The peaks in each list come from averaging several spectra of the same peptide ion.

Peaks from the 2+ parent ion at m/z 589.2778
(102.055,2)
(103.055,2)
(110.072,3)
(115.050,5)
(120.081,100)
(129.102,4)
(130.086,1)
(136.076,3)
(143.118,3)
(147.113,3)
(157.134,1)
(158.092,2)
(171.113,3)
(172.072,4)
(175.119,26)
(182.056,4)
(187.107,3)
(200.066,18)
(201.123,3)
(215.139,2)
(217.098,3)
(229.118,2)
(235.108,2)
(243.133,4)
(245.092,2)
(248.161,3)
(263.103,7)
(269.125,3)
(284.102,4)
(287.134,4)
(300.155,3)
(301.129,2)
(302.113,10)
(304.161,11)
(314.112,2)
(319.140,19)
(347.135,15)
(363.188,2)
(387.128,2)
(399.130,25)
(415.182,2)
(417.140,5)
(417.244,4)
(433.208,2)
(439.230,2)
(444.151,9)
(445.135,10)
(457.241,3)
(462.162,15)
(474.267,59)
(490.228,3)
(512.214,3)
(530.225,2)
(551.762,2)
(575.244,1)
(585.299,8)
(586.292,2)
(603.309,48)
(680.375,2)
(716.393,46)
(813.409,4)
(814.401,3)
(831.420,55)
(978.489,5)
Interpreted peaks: 175.12 y1 +R, 304.16 y2 +E, 417.24 y3 +L, 474.27 y4 +G, 603.31 y5 +E, 716.39 y6 +L, 831.42 y7 +D, 978.49 y8 +F, 200.07 b2 +(fo)-GN, 347.14 b3 +F, 462.16 b4 +D, 575.24 b5 +L, 158.09 y1-17, 287.13 y2-17, 457.24 y4-17, 585.30 y5-18, 813.41 y7-18, 814.40 y7-17, 182.06 b2-18, 444.15 b4-18, 445.14 b4-17, 172.07 a2, 319.14 a3, 143.12 internal-GL-28, 171.11 internal-GL, 201.12 internal-DL-28, 215.14 internal-LE-28, 229.12 internal-DL, 235.11 internal-FD-28, 243.13 internal-LE, 263.10 internal-FD, 300.16 internal-LEG, 415.18 internal-DLEG, 490.23 internal-NFDL, 102.06 E immonium, 120.08 F immonium, 586.29 y5-18 M+1
Call: (fo)-GNFDLEGLER
Confidence in the match: secure, 99%
Other contenders: none found
Elemental formula: C50H76N14O19; Calculated mass: 1176.5411 Da; Source protein: Tryptophanase (tnaA, P0A853); Species: Escherichia coli

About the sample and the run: Organism(s): Escherichia coli. Tandem mass spectra were obtained by HCD.